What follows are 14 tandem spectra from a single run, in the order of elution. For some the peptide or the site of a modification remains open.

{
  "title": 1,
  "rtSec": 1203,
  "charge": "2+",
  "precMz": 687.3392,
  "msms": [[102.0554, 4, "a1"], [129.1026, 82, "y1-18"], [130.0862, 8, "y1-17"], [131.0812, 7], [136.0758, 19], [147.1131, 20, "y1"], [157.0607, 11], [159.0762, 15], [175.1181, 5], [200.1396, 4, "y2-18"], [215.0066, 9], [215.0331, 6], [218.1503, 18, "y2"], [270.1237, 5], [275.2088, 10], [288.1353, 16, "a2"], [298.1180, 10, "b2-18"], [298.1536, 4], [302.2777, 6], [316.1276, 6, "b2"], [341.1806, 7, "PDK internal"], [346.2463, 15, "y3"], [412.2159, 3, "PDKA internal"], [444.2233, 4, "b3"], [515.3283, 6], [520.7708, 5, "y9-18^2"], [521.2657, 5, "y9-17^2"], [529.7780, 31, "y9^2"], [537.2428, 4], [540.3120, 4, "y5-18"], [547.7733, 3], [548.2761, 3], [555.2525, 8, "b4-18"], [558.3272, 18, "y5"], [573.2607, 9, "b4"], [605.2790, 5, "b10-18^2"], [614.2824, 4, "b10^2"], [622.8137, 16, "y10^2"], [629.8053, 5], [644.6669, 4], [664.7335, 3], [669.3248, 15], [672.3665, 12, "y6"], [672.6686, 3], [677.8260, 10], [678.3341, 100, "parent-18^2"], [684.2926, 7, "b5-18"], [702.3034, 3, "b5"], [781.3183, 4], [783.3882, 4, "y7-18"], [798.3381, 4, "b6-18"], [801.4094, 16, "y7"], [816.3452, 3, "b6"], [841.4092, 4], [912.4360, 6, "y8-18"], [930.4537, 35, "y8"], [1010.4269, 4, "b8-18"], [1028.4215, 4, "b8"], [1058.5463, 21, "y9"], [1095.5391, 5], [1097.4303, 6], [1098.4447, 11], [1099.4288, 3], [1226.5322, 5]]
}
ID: EWKEENPDKAK - 99%
Calculated monoisotopic mass: 1372.6623 Da
Share of listed intensity explained: 73%
Backbone bonds with an ion: 9 of 10
Measured neutral mass: 1372.664 Da

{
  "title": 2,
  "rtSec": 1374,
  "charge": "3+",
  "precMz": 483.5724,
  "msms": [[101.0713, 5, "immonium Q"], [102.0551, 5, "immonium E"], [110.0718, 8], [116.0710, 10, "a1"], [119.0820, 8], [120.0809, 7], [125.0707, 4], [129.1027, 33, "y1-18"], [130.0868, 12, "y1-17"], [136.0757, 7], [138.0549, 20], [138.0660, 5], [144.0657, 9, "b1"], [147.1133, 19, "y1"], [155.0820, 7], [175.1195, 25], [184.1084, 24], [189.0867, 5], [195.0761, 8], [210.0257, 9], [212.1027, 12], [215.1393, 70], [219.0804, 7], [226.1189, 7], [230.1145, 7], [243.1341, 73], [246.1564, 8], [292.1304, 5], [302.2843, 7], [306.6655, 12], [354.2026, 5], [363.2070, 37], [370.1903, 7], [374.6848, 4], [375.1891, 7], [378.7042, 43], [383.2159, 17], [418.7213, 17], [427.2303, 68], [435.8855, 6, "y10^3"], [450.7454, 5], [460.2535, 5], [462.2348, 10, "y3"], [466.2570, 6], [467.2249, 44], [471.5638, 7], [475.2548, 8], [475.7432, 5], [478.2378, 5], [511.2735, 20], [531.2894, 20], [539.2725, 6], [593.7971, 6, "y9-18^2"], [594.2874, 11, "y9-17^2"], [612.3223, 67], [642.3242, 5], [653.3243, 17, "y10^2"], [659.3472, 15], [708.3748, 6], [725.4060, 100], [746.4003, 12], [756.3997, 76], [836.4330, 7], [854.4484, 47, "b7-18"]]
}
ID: (ac)-TTQNKEKDWEK - 80%
Measured neutral mass: 1447.695 Da
Probable co-eluting peptide: IEITQHAR [z=2] - 175.1195 = y1, 243.1341 = b2, 246.1564 = y2, 383.2159 = y3, 511.2735 = y4, 612.3223 = y5, 725.4060 = y6

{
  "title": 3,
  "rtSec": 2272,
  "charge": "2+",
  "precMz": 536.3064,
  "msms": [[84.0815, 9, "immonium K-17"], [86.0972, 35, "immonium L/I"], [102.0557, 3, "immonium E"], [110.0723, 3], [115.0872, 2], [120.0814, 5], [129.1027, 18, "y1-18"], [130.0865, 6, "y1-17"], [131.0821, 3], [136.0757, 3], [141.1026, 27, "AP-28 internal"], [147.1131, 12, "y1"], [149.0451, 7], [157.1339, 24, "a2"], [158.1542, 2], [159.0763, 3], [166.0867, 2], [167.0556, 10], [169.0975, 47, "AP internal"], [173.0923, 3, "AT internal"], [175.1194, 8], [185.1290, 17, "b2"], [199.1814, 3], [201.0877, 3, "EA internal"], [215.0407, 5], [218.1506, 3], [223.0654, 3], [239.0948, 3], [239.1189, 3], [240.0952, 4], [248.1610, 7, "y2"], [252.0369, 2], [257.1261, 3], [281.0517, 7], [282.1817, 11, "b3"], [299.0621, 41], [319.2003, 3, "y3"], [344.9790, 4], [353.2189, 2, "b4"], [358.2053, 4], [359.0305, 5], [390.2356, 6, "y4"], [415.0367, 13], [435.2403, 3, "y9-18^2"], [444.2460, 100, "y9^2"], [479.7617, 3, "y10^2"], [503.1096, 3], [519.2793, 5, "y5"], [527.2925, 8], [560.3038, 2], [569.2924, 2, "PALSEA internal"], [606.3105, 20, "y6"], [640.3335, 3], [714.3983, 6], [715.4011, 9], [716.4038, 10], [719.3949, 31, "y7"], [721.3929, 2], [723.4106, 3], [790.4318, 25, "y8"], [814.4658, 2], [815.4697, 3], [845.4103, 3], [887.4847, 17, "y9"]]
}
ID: LAPALSEAATK - 99%
Calculated monoisotopic mass: 1070.5972 Da
Share of listed intensity explained: 68%
Backbone bonds with an ion: 10 of 10
Measured neutral mass: 1070.598 Da

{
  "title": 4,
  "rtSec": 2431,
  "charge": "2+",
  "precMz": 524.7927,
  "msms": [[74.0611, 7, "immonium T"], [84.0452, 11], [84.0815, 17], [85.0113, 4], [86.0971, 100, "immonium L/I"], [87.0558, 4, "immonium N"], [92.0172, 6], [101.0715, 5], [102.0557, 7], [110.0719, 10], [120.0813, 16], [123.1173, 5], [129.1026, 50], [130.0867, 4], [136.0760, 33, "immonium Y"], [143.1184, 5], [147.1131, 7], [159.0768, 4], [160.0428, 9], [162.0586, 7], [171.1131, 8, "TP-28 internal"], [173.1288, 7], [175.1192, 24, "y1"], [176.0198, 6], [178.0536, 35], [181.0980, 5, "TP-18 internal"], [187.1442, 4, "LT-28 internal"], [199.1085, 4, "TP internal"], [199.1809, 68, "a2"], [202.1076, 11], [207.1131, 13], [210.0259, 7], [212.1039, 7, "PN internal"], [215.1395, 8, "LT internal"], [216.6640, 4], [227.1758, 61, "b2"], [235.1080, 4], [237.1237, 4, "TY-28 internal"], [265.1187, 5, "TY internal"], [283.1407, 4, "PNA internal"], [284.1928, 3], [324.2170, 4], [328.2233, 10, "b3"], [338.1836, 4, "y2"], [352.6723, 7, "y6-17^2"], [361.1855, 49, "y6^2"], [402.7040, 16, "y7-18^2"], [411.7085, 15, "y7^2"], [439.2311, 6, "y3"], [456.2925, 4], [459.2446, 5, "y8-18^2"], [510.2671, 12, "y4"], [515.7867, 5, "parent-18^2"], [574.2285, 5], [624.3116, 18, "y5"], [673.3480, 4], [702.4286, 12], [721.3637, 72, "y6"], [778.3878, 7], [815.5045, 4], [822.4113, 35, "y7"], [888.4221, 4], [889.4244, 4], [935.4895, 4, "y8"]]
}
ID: LLTPNATYR - 99%
Calculated monoisotopic mass: 1047.5713 Da
Share of listed intensity explained: 66%
Backbone bonds with an ion: 8 of 8
Measured neutral mass: 1047.571 Da

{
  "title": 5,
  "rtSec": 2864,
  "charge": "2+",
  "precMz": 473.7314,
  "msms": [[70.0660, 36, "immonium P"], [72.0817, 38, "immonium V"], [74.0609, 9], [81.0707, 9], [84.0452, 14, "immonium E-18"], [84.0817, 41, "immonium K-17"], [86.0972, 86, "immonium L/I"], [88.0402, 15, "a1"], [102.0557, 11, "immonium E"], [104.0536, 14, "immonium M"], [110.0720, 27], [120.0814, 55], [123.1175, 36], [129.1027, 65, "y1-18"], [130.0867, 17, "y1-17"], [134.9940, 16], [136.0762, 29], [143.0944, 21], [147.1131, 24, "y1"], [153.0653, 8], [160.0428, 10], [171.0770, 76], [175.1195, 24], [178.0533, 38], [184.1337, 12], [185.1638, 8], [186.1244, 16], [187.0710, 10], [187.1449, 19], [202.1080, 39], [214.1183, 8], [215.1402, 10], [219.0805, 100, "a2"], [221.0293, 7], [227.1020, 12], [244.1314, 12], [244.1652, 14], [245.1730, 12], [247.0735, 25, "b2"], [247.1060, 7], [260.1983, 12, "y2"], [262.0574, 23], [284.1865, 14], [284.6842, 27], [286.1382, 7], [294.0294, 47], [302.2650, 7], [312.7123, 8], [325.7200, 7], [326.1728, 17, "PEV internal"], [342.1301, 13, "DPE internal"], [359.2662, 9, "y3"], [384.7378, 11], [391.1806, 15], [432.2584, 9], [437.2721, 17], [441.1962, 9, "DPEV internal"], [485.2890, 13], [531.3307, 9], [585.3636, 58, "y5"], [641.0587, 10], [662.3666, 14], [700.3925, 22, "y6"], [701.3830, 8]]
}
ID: DMDPEVLK - 99%
Calculated monoisotopic mass: 945.4477 Da
Share of listed intensity explained: 44%
Backbone bonds with an ion: 5 of 7
Measured neutral mass: 945.448 Da

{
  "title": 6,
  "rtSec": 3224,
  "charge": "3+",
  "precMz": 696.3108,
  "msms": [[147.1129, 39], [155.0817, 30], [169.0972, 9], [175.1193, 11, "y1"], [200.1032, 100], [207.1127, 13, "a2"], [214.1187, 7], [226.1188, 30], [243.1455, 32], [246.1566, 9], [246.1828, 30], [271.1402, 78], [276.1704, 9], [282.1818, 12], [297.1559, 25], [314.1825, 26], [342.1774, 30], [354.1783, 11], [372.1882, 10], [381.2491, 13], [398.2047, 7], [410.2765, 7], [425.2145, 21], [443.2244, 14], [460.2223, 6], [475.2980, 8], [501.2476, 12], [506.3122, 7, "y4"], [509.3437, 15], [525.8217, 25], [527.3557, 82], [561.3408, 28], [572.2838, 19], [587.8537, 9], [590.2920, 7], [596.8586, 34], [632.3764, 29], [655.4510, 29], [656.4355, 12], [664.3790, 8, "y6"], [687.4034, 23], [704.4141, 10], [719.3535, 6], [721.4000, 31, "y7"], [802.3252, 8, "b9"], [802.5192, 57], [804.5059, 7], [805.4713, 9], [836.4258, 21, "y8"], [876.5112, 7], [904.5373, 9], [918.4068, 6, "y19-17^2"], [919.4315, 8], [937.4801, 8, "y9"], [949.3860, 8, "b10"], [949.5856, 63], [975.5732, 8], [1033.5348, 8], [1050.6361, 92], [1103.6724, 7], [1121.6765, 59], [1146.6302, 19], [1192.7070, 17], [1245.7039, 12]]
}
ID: SFDGHSGGGFSNTDGGTAIFR - 90%
Calculated monoisotopic mass: 2085.9140 Da
Share of listed intensity explained: 9%
Backbone bonds with an ion: 8 of 20
Measured neutral mass: 2085.911 Da
Probable co-eluting peptide: GAAAATFFKPALVK [z=2] - 147.1129 = y1, 200.1032 = b3, 246.1828 = y2, 271.1402 = b4, 342.1774 = b5, 443.2244 = b6, 527.3557 = y5, 590.2920 = b7, 655.4510 = y6, 802.5192 = y7, 949.5856 = y8, 1050.6361 = y9, 1121.6765 = y10, 1146.6302 = b12, 1192.7070 = y11, 1245.7039 = b13

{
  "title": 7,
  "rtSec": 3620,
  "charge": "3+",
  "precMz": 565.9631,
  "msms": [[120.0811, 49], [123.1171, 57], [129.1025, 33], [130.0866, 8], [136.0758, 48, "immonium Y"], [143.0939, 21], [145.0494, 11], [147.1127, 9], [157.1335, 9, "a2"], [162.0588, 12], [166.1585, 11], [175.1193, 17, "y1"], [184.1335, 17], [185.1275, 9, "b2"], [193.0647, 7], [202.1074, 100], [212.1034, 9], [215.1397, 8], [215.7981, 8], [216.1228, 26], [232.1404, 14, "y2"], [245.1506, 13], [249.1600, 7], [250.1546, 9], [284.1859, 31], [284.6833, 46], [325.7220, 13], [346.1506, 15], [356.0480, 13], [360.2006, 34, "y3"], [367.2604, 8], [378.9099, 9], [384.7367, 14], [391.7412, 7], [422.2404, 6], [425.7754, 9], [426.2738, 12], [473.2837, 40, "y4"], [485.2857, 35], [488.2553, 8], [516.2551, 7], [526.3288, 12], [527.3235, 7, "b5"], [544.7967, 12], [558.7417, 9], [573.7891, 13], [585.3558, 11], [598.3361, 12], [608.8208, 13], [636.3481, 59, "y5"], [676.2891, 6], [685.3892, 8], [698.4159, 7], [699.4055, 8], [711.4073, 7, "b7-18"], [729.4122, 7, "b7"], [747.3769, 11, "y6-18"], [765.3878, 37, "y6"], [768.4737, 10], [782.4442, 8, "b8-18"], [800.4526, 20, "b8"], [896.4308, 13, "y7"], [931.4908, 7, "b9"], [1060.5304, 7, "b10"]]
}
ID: LADKVTTAMEYLQGR - 99%
Calculated monoisotopic mass: 1694.8662 Da
Share of listed intensity explained: 32%
Backbone bonds with an ion: 10 of 14
Measured neutral mass: 1694.867 Da

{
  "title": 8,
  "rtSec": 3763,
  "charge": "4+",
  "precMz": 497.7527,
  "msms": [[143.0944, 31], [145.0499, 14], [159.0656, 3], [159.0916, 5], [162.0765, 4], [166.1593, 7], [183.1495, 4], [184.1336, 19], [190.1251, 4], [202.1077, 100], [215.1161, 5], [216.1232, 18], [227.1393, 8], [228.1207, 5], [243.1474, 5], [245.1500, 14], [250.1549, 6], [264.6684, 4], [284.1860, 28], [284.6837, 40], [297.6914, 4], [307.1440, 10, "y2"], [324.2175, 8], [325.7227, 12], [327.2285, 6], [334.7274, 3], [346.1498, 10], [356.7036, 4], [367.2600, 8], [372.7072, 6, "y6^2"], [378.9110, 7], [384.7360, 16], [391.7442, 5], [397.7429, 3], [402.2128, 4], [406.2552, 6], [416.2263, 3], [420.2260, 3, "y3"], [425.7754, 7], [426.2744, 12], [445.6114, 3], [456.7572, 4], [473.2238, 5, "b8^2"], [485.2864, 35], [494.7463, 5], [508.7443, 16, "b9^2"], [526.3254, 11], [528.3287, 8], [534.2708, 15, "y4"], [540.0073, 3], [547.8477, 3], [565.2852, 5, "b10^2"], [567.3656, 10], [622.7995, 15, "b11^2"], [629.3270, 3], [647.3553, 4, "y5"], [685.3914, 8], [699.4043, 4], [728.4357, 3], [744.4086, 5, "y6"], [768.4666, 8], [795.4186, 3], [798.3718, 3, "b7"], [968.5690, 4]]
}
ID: KDREPGDFALDPLNLC(cam)K - 99%
Calculated monoisotopic mass: 1986.9833 Da
Share of listed intensity explained: 14%
Backbone bonds with an ion: 9 of 16
Measured neutral mass: 1986.982 Da

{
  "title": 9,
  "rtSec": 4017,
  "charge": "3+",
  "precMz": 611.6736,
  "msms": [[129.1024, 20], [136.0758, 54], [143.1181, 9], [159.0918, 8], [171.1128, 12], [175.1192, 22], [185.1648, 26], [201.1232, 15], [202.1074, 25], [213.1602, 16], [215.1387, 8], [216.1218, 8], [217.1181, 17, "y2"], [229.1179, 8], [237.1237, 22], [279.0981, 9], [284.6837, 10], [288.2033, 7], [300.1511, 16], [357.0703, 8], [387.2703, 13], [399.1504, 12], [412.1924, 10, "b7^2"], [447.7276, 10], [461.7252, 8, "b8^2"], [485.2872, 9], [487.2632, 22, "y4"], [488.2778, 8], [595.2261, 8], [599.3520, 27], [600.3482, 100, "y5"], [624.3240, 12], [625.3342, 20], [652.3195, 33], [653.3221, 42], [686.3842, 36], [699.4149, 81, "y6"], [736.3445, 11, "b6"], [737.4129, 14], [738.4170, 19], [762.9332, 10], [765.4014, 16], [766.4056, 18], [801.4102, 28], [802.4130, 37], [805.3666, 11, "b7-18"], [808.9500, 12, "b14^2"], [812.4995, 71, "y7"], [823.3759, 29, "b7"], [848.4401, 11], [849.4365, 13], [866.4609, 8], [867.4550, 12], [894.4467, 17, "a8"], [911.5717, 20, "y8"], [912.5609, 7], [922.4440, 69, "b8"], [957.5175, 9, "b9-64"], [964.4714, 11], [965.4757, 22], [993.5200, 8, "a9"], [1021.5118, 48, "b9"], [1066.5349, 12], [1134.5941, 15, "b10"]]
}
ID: M(ox)FLRGDSVVLVLRNPT - 99%
Calculated monoisotopic mass: 1831.9978 Da
Share of listed intensity explained: 42%
Backbone bonds with an ion: 8 of 15
Measured neutral mass: 1831.999 Da
Probable co-eluting peptide: SRGFGFITYDSPDIVR [z=3] - 175.1192 = y1, 387.2703 = y3, 599.3520 = y5, 652.3195 = b6, 686.3842 = y6, 765.4014 = b7, 801.4102 = y7, 964.4714 = y8

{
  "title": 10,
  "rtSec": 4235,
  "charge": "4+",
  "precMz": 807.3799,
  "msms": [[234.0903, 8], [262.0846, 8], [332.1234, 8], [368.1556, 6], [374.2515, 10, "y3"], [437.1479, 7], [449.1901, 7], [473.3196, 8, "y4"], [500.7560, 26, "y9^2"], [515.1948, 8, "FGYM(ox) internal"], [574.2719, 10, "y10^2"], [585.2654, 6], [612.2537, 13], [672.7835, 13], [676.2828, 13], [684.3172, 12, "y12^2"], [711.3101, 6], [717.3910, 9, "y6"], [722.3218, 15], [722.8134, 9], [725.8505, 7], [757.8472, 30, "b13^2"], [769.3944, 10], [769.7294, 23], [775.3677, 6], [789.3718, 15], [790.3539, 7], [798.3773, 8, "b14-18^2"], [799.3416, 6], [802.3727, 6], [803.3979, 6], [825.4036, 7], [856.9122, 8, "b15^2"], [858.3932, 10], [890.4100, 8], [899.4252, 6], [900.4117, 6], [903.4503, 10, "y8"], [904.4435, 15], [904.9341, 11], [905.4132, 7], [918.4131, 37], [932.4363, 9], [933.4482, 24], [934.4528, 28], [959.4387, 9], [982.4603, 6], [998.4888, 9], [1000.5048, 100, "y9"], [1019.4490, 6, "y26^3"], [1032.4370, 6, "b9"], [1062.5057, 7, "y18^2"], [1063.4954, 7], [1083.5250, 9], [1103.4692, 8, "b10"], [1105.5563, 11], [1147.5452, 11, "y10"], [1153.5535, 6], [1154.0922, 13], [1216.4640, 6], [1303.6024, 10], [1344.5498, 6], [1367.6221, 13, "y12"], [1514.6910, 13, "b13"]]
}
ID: AVSC(cam)EEDAR(me)APWQVVFGYM(ox)PGEEDVKAR - 90%
Calculated monoisotopic mass: 3225.4859 Da
Share of listed intensity explained: 40%
Backbone bonds with an ion: 12 of 27
Measured neutral mass: 3225.490 Da

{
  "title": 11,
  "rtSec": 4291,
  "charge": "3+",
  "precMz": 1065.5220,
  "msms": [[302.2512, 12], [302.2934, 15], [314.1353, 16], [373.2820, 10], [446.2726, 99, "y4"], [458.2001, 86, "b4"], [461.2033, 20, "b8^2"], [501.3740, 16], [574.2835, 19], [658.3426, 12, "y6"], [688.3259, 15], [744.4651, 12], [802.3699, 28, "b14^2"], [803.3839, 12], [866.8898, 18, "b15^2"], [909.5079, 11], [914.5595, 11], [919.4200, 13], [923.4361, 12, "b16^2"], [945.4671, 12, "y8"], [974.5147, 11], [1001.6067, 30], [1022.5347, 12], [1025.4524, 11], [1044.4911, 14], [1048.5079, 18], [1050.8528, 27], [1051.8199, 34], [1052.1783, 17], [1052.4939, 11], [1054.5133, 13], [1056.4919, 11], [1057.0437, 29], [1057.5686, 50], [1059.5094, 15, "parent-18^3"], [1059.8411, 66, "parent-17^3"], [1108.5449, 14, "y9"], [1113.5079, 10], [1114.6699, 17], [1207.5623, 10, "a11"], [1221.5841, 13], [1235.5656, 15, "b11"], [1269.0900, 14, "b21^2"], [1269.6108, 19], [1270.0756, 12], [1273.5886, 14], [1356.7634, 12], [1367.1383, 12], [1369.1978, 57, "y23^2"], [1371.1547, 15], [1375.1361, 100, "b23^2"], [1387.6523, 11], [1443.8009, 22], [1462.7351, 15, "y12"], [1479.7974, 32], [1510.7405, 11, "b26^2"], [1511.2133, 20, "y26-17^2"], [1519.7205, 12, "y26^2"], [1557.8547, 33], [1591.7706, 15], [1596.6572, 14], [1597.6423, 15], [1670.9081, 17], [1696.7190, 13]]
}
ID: RGEDYSNVNSLPRDELQIYTWPDATVR - 90%
Calculated monoisotopic mass: 3193.5429 Da
Share of listed intensity explained: 46%
Backbone bonds with an ion: 12 of 26
Measured neutral mass: 3193.544 Da

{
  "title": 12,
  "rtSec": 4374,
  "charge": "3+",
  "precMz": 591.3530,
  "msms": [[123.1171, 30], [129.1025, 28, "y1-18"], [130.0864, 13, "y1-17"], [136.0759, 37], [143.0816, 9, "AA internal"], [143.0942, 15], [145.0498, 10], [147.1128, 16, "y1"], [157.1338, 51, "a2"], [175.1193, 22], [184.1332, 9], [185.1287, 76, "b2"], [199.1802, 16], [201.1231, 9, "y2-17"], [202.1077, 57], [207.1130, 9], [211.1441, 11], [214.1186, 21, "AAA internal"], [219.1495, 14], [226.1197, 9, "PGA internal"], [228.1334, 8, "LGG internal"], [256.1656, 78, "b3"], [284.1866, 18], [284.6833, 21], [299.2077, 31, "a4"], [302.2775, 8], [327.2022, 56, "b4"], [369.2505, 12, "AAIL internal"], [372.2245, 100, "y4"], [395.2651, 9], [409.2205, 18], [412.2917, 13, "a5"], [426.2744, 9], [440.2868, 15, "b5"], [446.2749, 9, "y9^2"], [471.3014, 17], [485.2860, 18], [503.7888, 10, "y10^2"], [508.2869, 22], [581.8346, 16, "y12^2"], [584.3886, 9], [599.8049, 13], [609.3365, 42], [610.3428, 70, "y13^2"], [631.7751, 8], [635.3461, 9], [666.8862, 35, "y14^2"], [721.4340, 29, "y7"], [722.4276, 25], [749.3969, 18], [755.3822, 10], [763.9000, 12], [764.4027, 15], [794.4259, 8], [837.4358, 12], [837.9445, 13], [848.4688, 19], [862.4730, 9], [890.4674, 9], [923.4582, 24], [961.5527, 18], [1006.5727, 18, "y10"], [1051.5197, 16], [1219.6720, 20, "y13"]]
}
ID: LAAAILGGVDGIHIVPGAK - 99%
Calculated monoisotopic mass: 1771.0356 Da
Share of listed intensity explained: 53%
Backbone bonds with an ion: 11 of 18
Measured neutral mass: 1771.037 Da
Probable co-eluting peptide: VFYRDIEQLTVYAR [z=3] - 175.1193 = y1, 409.2205 = y3, 508.2869 = y4, 609.3365 = y5, 794.4259 = b6, 923.4582 = b7, 1051.5197 = b8

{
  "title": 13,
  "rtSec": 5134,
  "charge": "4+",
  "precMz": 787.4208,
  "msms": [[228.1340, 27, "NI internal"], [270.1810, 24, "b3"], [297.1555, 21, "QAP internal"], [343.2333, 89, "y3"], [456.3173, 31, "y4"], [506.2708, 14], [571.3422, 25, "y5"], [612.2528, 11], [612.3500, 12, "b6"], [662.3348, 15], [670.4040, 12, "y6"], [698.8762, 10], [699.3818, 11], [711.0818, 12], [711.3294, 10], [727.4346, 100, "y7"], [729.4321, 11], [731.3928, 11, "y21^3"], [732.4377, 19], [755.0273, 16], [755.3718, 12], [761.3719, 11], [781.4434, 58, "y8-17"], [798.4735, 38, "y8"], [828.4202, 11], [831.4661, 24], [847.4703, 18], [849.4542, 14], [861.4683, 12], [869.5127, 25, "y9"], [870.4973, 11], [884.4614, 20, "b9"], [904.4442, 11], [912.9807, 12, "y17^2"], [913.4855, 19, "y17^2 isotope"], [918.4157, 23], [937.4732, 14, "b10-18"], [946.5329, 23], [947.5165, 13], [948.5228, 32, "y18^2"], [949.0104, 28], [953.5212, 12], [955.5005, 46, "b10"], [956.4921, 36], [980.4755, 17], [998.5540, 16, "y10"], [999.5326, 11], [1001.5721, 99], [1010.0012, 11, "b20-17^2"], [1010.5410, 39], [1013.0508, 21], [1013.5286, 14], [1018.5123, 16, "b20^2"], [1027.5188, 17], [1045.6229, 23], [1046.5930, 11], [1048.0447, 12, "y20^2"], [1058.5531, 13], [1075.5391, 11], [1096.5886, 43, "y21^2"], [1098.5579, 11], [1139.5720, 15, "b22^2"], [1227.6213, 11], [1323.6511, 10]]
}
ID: IGVVGWGSQAPAQAQNIRDSLEAAGVDIPVK - 99%
Calculated monoisotopic mass: 3145.6520 Da
Share of listed intensity explained: 51%
Backbone bonds with an ion: 16 of 30
Measured neutral mass: 3145.654 Da

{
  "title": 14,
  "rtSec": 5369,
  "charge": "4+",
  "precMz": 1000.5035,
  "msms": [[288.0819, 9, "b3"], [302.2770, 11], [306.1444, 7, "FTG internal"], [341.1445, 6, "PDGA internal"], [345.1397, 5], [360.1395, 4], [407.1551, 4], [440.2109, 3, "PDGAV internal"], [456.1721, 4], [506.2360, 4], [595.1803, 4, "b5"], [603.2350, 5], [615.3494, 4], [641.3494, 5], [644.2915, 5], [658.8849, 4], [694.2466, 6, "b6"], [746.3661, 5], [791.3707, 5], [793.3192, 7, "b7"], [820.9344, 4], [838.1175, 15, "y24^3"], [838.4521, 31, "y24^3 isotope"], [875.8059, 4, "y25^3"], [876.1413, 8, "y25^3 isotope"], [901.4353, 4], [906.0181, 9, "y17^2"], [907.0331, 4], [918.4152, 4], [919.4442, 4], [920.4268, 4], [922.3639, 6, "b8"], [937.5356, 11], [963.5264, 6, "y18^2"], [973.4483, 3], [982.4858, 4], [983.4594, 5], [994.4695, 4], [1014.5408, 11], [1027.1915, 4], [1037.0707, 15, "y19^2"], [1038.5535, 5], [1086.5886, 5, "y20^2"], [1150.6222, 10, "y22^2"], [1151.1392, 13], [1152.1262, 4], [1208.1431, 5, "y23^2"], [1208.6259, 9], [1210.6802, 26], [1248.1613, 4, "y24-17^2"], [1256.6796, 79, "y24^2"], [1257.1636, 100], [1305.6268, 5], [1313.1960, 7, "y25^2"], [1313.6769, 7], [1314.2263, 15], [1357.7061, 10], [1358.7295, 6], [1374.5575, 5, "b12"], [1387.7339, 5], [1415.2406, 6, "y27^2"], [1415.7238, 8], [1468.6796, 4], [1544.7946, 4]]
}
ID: DGDFC(cam)VVEFTGFLPDGAVFDASNAPGRKPIAFQLGKR - 90%
Calculated monoisotopic mass: 3997.9785 Da
Share of listed intensity explained: 42%
Backbone bonds with an ion: 14 of 36
Measured neutral mass: 3997.985 Da

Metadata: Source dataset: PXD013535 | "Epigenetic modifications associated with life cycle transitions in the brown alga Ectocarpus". The sample derives from Ectocarpus siliculosus. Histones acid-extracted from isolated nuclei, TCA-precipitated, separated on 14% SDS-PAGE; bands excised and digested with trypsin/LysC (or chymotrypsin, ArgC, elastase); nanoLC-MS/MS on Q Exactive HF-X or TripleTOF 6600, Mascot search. Sample details: strain: Ec32; material: histones from isolated nuclei; extract: acid-extracted histones, SDS-PAGE gel band, protease digest. The digesting enzyme was trypsin. Fragmentation: HCD; instrument: Q Exactive HF-X.